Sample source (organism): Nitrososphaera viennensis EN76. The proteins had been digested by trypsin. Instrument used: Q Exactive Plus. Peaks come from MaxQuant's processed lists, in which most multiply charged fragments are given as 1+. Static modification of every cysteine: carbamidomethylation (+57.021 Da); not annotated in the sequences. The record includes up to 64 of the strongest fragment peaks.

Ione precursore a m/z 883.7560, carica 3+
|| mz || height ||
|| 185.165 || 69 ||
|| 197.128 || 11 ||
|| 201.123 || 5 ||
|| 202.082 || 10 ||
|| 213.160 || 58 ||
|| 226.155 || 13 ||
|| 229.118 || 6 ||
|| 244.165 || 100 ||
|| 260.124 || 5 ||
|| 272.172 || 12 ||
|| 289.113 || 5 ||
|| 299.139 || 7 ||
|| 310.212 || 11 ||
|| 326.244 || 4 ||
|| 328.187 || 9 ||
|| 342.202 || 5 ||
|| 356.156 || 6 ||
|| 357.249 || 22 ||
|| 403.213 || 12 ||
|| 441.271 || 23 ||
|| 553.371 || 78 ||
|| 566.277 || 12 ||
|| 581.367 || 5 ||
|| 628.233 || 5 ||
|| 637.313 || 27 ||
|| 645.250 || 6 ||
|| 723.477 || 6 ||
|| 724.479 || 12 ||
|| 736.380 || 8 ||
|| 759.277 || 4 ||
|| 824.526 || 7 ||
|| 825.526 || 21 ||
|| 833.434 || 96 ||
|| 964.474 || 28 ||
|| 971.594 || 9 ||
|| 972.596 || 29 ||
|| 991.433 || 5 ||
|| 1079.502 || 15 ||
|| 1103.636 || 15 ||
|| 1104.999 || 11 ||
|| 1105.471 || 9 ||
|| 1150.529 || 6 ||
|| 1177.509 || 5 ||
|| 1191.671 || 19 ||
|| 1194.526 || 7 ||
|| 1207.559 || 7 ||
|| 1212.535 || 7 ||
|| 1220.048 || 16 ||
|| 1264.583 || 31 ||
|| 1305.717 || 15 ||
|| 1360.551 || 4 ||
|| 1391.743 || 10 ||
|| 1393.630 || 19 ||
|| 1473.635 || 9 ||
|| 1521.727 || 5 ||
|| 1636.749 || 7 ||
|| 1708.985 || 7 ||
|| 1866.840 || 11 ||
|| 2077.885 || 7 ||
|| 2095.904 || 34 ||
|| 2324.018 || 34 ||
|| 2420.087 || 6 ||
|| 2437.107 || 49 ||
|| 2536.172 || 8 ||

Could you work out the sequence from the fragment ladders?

Precursor m/z 883.7560 at 3+ works out to 2648.246 Da neutral mass.

Start at 19.018 (water plus a proton) and follow the y series from the C-terminus:
y2 272.172: +253.154 = a gap that fits P + R (order open)
y3 403.213: +131.041 = M
y4 566.277: +163.064 = Y
y5 637.313: +71.036 = A
y6 736.380: +99.067 = V
y7 833.434: +97.054 = P
y8 964.474: +131.040 = M
y9 1079.502: +115.028 = D
y10 1150.529: +71.027 = A
y11 1207.559: +57.030 = G
y12 1264.583: +57.024 = G
y13 1393.630: +129.047 = E
y14 1521.727: +128.097 = K
y15 1636.749: +115.022 = D
y17 1866.840: +230.091 = a gap that fits E + T, or M + V (order open)
y19 2095.904: +229.064 = a gap that fits D + N (order open)
y21 2324.018: +228.114 = a gap that fits D + L/I, or E + V (order open)
y22 2437.107: +113.089 = L/I
y23 2536.172: +99.065 = V
Mass difference, last y ion to MH+: 113.08 = L/I

Start at 1.007 (a proton) and follow the b series from the N-terminus:
b2 213.160: +212.153 = a gap that fits L/I + V (order open)
b3 326.244: +113.084 = L/I
b4 441.271: +115.027 = D

Across the two ladders, b 441.271 to the complement of y 2095.904: 113.09 = L/I

Partial sequence: LVLDL[229.064 Da][230.091 Da]DKEGGADMPVAYM[253.154 Da]. I and L are not distinguished.

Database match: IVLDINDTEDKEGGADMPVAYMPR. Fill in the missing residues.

ND accounts for the 229.064 gap (calc. 229.070).
TE accounts for the 230.091 gap (calc. 230.090).
PR accounts for the 253.154 gap (calc. 253.154).
The peptide's calculated mass is 2648.246 Da.

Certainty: 0.99
Labelled peaks: 833.434 y7, 185.165 a2, 213.160 b2, 2437.107 y22, 2095.904 y19, 2324.018 y21, 1264.583 y12, 964.474 y8, 637.313 y5, 441.271 b4, 1393.630 y13, 1079.502 y9, 272.172 y2, 566.277 y4, 403.213 y3, 197.128 internal PV, 1866.840 y17, 1104.999 y20^2, 328.187 internal VLD, 736.380 y6, 2536.172 y23, 1207.559 y11, 1636.749 y15, 2077.885 y19-18, 2420.087 y22-17, 1150.529 y10, 229.118 internal LD, 342.202 internal LDI, 991.433 y18^2, 1521.727 y14, 201.123 internal LD-28, 326.244 b3